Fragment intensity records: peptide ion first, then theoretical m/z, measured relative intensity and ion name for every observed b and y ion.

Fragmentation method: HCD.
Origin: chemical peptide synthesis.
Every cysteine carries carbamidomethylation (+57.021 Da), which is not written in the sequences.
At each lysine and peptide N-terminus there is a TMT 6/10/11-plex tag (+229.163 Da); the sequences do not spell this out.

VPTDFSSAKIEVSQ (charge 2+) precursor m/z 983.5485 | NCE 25
[234.108, 3%] "y2"
[329.239, 100%] "b1"
[462.219, 1%] "y4"
[527.339, 2%] "b3"
[575.304, 2%] "y5"
[642.366, 37%] "b4"
[696.400, 9%] "b9++"
[752.942, 15%] "b10++"
[789.434, 2%] "b5"
[817.464, 32%] "b11++"
[819.433, 28%] "y13++"
[866.998, 59%] "b12++"
[876.466, 2%] "b6"
[910.514, 38%] "b13++"
[932.561, 2%] "y6"
[963.498, 2%] "b7"
[1003.599, 2%] "y7"
[1177.663, 5%] "y9"
[1324.731, 21%] "y10"
[1637.858, 36%] "y13"

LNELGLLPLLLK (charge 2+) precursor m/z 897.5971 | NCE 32
[343.254, 18%] "b1"
[376.276, 39%] "y1"
[457.297, 8%] "b2"
[489.360, 22%] "y2"
[586.340, 27%] "b3"
[602.444, 19%] "y3"
[699.424, 27%] "b4"
[756.445, 14%] "b5"
[812.581, 100%] "y5"
[869.529, 98%] "b6"
[925.665, 21%] "y6"
[982.613, 86%] "b7"
[1038.749, 7%] "y7"
[1095.770, 25%] "y8"
[1192.750, 8%] "b9"
[1208.854, 11%] "y9"
[1305.834, 12%] "b10"
[1418.918, 8%] "b11"
[1451.940, 13%] "y11"

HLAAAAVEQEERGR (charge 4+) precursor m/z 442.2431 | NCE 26
[175.119, 1%] "y1"
[184.118, 6%] "b1++"
[194.624, 2%] "y3++"
[232.140, 2%] "y2"
[240.660, 55%] "b2++"
[259.146, 7%] "y4++"
[276.179, 100%] "b3++"
[311.697, 75%] "b4++"
[334.837, 4%] "y8+++"
[347.216, 32%] "b5++"
[358.516, 3%] "y9+++"
[367.229, 92%] "b1"
[382.195, 4%] "y10+++"
[382.734, 12%] "b6++"
[387.696, 13%] "y6++"
[388.242, 2%] "y3"
[405.874, 3%] "y11+++"
[432.269, 2%] "b7++"
[452.218, 30%] "y7++"
[467.248, 1%] "y13+++"
[480.313, 26%] "b2"
[501.752, 43%] "y8++"
[517.284, 1%] "y4"
[537.270, 66%] "y9++"
[551.350, 13%] "b3"
[572.789, 60%] "y10++"
[608.307, 86%] "y11++"
[622.387, 8%] "b4"
[643.826, 22%] "y12++"
[693.424, 3%] "b5"
[764.462, 2%] "b6"

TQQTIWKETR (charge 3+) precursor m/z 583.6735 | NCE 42
[175.119, 61%] "y1"
[276.167, 100%] "y2"
[331.218, 24%] "b1"
[405.209, 8%] "y3"
[459.276, 35%] "b2"
[474.777, 6%] "y5++"
[531.319, 4%] "y6++"
[587.335, 36%] "b3"
[645.872, 7%] "y8++"
[672.906, 14%] "b7++"
[688.383, 38%] "b4"
[709.901, 11%] "y9++"
[737.427, 17%] "b8++"
[762.467, 6%] "y4"
[787.951, 13%] "b9++"
[801.467, 22%] "b5"
[948.546, 14%] "y5"
[987.546, 12%] "b6"
[1061.630, 8%] "y6"
[1162.678, 6%] "y7"

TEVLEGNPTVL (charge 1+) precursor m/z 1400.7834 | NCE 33
[231.170, 6%] "y2"
[331.218, 18%] "b1"
[332.218, 7%] "y3"
[429.271, 13%] "y4"
[460.260, 79%] "b2"
[559.329, 100%] "b3"
[672.413, 71%] "b4"
[801.456, 74%] "b5"
[858.477, 44%] "b6"
[972.520, 84%] "b7"
[1069.573, 4%] "b8"
[1070.573, 10%] "y10"
[1170.620, 9%] "b9"
[1269.689, 2%] "b10"

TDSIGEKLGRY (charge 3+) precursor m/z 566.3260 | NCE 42
[182.081, 24%] "y1"
[331.218, 19%] "b1"
[338.182, 10%] "y2"
[395.204, 9%] "y3"
[433.276, 9%] "y5++"
[446.245, 100%] "b2"
[508.288, 16%] "y4"
[526.309, 16%] "y7++"
[533.277, 97%] "b3"
[595.345, 57%] "b7++"
[626.367, 58%] "y9++"
[646.361, 23%] "b4"
[651.887, 11%] "b8++"
[680.398, 44%] "b9++"
[683.880, 15%] "y10++"
[703.382, 40%] "b5"
[832.425, 38%] "b6"
[1051.610, 23%] "y7"

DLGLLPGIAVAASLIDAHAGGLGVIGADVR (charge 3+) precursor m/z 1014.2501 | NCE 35
[175.119, 10%] "y1"
[274.187, 51%] "y2"
[345.197, 6%] "b1"
[458.281, 3%] "b2"
[515.303, 11%] "b3"
[517.273, 7%] "y5"
[611.339, 10%] "y13++"
[628.387, 32%] "b4"
[630.357, 6%] "y6"
[646.857, 2%] "y14++"
[741.471, 82%] "b5"
[786.447, 10%] "y8"
[838.524, 2%] "b6"
[860.971, 3%] "y18++"
[895.545, 20%] "b7"
[956.552, 7%] "y10"
[1008.629, 20%] "b8"
[1014.588, 100%] "b19++"
[1043.099, 3%] "b20++"
[1079.666, 17%] "b9"
[1084.611, 35%] "y12"
[1150.640, 3%] "y25++"
[1178.735, 11%] "b10"
[1221.670, 20%] "y13"
[1249.772, 7%] "b11"
[1292.707, 16%] "y14"
[1320.809, 5%] "b12"
[1384.281, 3%] "b28++"
[1407.734, 21%] "y15"
[1520.818, 15%] "y16"
[1633.902, 4%] "y17"
[1720.934, 8%] "y18"
[1749.036, 4%] "b16"
[1791.971, 4%] "y19"
[1820.073, 4%] "b17"
[1863.008, 6%] "y20"

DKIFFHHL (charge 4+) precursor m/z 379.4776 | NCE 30
[132.102, 3%] "y1"
[269.161, 29%] "y2"
[277.148, 2%] "y4++"
[345.197, 9%] "b1"
[350.682, 4%] "y5++"
[351.731, 100%] "b2++"
[406.220, 15%] "y3"
[407.224, 3%] "y6++"
[408.273, 80%] "b3++"
[481.807, 24%] "b4++"
[553.288, 9%] "y4"
[555.342, 8%] "b5++"
[623.871, 13%] "b6++"
[700.357, 5%] "y5"